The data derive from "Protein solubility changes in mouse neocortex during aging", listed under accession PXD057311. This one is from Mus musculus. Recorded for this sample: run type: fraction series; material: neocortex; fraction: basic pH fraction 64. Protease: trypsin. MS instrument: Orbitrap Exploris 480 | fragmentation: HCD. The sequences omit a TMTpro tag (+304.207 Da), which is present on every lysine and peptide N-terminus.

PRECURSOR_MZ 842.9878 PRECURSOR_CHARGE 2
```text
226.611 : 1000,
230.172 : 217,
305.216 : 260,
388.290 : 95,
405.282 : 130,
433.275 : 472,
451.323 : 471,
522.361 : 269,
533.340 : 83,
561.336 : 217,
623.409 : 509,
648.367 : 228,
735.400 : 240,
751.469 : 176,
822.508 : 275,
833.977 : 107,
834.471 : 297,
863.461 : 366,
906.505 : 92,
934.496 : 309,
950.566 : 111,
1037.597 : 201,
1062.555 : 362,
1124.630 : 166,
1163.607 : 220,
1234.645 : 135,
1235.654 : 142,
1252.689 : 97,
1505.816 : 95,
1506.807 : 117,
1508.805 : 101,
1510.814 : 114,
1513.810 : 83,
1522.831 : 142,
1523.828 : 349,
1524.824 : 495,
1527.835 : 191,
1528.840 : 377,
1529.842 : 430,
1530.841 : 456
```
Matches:
* QQSSQAQTAK (probable, 90%)
Theoretical neutral mass: 1683.9401 Da | Bonds covered: 9 of 9 | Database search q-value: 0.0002 | Source protein: DNA-binding protein SMUBP-2 (Ighmbp2, P40694) | Residues: 838-847 | Protein's organism: Mus musculus
Peak identities:
```text
226.611 : 1000 <unassigned>,
230.172 : 217 <unassigned>,
305.216 : 260 <whole tag>,
388.290 : 95 <unassigned>,
405.282 : 130 <a_1>,
433.275 : 472 <b_1>,
451.323 : 471 <y_1>,
522.361 : 269 <y_2>,
533.340 : 83 <a_2>,
561.336 : 217 <b_2>,
623.409 : 509 <y_3>,
648.367 : 228 <b_3>,
735.400 : 240 <b_4>,
751.469 : 176 <y_4>,
822.508 : 275 <y_5>,
833.977 : 107 <parent-H2O++>,
834.471 : 297 <parent-NH3++>,
863.461 : 366 <b_5>,
906.505 : 92 <a_6>,
934.496 : 309 <b_6>,
950.566 : 111 <y_6>,
1037.597 : 201 <y_7>,
1062.555 : 362 <b_7>,
1124.630 : 166 <y_8>,
1163.607 : 220 <b_8>,
1234.645 : 135 <b_9>,
1235.654 : 142 <y_9-NH3>,
1252.689 : 97 <y_9>,
1505.816 : 95 <unassigned>,
1506.807 : 117 <unassigned>,
1508.805 : 101 <unassigned>,
1510.814 : 114 <unassigned>,
1513.810 : 83 <unassigned>,
1522.831 : 142 <unassigned>,
1523.828 : 349 <unassigned>,
1524.824 : 495 <unassigned>,
1527.835 : 191 <unassigned>,
1528.840 : 377 <unassigned>,
1529.842 : 430 <unassigned>,
1530.841 : 456 <unassigned>
```